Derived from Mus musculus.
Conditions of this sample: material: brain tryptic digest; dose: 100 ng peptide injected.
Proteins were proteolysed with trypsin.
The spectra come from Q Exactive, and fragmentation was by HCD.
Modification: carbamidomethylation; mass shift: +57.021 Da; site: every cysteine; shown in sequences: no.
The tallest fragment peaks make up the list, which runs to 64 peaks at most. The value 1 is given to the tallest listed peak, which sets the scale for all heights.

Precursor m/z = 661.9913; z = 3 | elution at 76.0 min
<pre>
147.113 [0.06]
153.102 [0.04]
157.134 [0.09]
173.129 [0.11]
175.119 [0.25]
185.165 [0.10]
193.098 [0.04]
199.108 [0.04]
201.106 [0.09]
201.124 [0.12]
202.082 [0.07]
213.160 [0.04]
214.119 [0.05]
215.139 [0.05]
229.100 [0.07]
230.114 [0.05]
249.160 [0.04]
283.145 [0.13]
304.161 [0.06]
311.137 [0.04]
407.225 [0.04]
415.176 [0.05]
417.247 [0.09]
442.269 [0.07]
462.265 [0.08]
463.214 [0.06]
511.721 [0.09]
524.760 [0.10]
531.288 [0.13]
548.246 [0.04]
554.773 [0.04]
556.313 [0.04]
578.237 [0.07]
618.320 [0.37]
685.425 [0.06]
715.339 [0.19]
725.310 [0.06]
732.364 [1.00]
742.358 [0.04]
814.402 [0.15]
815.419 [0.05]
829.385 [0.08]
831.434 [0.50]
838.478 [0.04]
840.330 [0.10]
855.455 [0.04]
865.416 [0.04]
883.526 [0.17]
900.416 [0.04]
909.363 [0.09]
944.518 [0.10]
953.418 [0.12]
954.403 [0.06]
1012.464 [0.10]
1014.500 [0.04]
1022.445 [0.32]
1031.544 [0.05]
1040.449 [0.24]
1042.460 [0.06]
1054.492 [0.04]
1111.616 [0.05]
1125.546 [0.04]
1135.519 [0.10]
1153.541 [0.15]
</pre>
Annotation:
m/z 732.364: y6
m/z 831.434: y7
m/z 618.320: y5
m/z 1022.445: b9-H2O
m/z 175.119: y1
m/z 1040.449: b9
m/z 715.339: y6-NH3
m/z 1153.541: b10
m/z 814.402: y7-NH3
m/z 531.288: y4
m/z 283.145: internal YF-CO
m/z 953.418: b8
m/z 201.124: internal LS
m/z 173.129: internal LS-CO
m/z 840.330: b7
m/z 944.518: y8
m/z 185.165: internal LV-CO
m/z 1135.519: b10-H2O
m/z 417.247: y3
m/z 511.721: b9-H2O²⁺
m/z 578.237: b5
m/z 202.082: internal NS
m/z 304.161: y2
m/z 725.310: b6
m/z 1031.544: y9
m/z 415.176: b4
m/z 214.119: internal VN
m/z 1125.546: a10
m/z 213.160: internal LV
m/z 311.137: internal YF
m/z 193.098: a2
Peptide call: GYGHYFDLSLVNSNLER
Reliability: 0.99
Elemental formula: C89H130N24O28 | Error: +1.7 ppm | Backbone bonds with an ion: 13 of 16 | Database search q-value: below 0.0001 | Precursor neutral mass: 1982.952 Da | Order not fixed by the main ion series: G1-H4